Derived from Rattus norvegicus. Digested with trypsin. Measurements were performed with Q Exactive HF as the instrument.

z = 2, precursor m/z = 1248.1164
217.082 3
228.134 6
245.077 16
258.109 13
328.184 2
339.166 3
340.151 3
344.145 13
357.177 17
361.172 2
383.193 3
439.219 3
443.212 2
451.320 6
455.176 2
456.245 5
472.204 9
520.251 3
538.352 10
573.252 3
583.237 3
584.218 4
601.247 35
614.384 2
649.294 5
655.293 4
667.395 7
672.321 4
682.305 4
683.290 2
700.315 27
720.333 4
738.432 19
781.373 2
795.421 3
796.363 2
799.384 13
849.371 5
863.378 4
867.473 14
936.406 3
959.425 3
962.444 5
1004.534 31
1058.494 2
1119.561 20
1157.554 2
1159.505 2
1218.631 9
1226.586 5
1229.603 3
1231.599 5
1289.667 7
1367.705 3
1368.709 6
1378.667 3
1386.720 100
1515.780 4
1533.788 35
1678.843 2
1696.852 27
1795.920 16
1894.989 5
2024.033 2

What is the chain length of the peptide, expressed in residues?
The peptide is 19 residues long.

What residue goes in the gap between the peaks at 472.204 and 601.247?
Gap of 129.043 observed, consistent with residue mass 129.043 for glutamate (E).

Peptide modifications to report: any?
Yes; a TMTpro tag on K19.

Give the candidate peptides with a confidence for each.
* DEVQEVVYFPAVDHEAESK[+304.2071] - confident, 99%

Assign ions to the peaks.
217.082 a2, 228.134 int VQ, 245.077 b2, 258.109 int QE, 339.166 int EVQ-H2O, 344.145 b3, 357.177 int EVQ, 383.193 int PAVD, 451.320 y1, 455.176 b4-NH3, 456.245 int VQEV, 472.204 b4, 520.251 int PAVDH, 538.352 y2, 573.252 a5, 583.237 b5-H2O, 584.218 b5-NH3, 601.247 b5, 649.294 int PAVDHE, 667.395 y3, 672.321 a6, 682.305 b6-H2O, 683.290 b6-NH3, 700.315 b6, 738.432 y4, 781.373 b7-H2O, 799.384 b7, 867.473 y5, 962.444 b8, 1004.534 y6, 1119.561 y7, 1218.631 y8, 1289.667 y9, 1368.709 y10-H2O, 1386.720 y10, 1515.780 y11-H2O, 1533.788 y11, 1678.843 y12-H2O, 1696.852 y12, 1795.920 y13, 1894.989 y14, 2024.033 y15

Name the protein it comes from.
Secernin-1 (Scrn1, Q6AY84), residues 33 to 51.

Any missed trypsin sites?
No missed sites.